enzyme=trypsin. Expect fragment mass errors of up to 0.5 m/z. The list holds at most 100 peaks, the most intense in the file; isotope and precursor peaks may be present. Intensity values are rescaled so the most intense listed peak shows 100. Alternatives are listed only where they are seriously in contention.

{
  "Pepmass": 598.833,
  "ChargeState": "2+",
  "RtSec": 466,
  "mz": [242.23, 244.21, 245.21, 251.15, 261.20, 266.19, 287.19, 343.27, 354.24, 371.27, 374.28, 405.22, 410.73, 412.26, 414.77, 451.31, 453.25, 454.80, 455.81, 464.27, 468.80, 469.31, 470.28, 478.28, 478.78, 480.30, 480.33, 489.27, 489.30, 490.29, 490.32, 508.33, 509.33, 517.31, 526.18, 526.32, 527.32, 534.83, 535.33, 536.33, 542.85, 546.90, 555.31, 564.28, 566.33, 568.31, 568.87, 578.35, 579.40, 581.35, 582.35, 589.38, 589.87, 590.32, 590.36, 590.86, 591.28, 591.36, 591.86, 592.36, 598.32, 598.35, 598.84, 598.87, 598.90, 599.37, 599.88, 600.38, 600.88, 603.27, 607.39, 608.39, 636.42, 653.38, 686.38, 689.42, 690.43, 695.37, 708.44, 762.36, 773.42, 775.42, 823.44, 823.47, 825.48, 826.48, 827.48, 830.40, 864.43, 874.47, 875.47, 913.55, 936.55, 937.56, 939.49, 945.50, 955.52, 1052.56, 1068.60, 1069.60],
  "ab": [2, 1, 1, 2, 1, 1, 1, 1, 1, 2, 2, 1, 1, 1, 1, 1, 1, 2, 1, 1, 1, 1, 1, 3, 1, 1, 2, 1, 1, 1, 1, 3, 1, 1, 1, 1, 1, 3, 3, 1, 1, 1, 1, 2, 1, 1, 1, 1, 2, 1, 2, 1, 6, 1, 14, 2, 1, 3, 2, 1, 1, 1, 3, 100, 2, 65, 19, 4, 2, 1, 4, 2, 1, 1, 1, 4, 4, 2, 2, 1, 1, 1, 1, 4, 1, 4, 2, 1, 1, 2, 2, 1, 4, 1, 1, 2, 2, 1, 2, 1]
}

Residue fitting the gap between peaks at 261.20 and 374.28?
Peak-to-peak difference 113.08; matches leucine or isoleucine (L/I), residue mass 113.08.

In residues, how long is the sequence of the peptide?
Length: 10 residues.

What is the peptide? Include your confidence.
KIEHVTDLNK
Chance of being right: 0.99

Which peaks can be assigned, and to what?
242.23 -> b2 | 244.21 -> y2-17 | 261.20 -> y2 | 343.27 -> a3 | 354.24 -> b3-17 | 371.27 -> b3 | 374.28 -> y3 | 478.28 -> y8^2 | 480.33 -> a4 | 489.30 -> y4 | 490.32 -> b4-18 | 508.33 -> b4 | 509.33 -> b4+i | 534.83 -> y9^2 | 579.40 -> a5 | 589.38 -> b5-18 | 589.87 -> precursor-18^2 | 590.36 -> y5 | 607.39 -> b5 | 608.39 -> b5+i | 689.42 -> y6 | 690.43 -> b6-18 | 708.44 -> b6 | 823.47 -> b7 | 826.48 -> y7 | 827.48 -> y7+i | 936.55 -> b8 | 937.56 -> b8+i | 955.52 -> y8 | 1068.60 -> y9 | 1069.60 -> y9+i

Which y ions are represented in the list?
y2, y3, y4, y5, y6, y7, y8 and y9.

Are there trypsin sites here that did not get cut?
Missed sites: 1, after K1.